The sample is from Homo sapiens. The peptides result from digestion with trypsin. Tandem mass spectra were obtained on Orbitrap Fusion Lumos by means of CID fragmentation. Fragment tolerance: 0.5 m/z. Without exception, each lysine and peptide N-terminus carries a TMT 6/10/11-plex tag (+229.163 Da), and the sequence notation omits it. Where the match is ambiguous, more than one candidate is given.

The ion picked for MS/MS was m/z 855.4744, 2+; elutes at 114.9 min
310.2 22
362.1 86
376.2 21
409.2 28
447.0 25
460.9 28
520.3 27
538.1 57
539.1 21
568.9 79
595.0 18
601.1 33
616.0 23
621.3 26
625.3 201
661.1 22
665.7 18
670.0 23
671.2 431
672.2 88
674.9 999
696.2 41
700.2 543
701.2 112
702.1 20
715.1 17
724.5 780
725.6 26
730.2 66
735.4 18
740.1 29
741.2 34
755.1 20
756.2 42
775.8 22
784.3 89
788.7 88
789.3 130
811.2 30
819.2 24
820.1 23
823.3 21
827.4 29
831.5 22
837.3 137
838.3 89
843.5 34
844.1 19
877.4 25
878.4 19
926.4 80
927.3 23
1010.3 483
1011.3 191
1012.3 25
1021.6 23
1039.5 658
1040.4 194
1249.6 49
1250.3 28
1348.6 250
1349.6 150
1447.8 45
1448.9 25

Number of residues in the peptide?
Number of residues: 13.

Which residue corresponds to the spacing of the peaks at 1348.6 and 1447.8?
They sit 99.2 apart, and that matches valine (V) (residue mass 99.1).

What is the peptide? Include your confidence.
IEEVPELPLVVED (prob. 99%)

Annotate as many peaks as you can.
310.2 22 n/a
362.1 86 y(3)
376.2 21 n/a
409.2 28 n/a
447.0 25 n/a
460.9 28 n/a
520.3 27 n/a
538.1 57 n/a
539.1 21 n/a
568.9 79 n/a
595.0 18 n/a
601.1 33 b(3)
616.0 23 n/a
621.3 26 n/a
625.3 201 n/a
661.1 22 n/a
665.7 18 n/a
670.0 23 n/a
671.2 431 y(6)
672.2 88 y(6) isotope
674.9 999 n/a
696.2 41 n/a
700.2 543 b(4)
701.2 112 b(4) isotope
702.1 20 n/a
715.1 17 n/a
724.5 780 n/a
725.6 26 n/a
730.2 66 n/a
735.4 18 n/a
740.1 29 n/a
741.2 34 n/a
755.1 20 n/a
756.2 42 n/a
775.8 22 n/a
784.3 89 y(7)
788.7 88 n/a
789.3 130 n/a
811.2 30 n/a
819.2 24 n/a
820.1 23 n/a
823.3 21 n/a
827.4 29 n/a
831.5 22 n/a
837.3 137 n/a
838.3 89 n/a
843.5 34 n/a
844.1 19 n/a
877.4 25 n/a
878.4 19 n/a
926.4 80 b(6)
927.3 23 b(6) isotope
1010.3 483 y(9)
1011.3 191 y(9) isotope
1012.3 25 n/a
1021.6 23 n/a
1039.5 658 b(7)
1040.4 194 b(7) isotope
1249.6 49 b(9)
1250.3 28 n/a
1348.6 250 b(10)
1349.6 150 n/a
1447.8 45 b(11)
1448.9 25 b(11) isotope

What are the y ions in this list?
y3, y6, y7 and y9.

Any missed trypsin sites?
Zero missed sites.

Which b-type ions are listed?
b3, b4, b6, b7, b9, b10 and b11.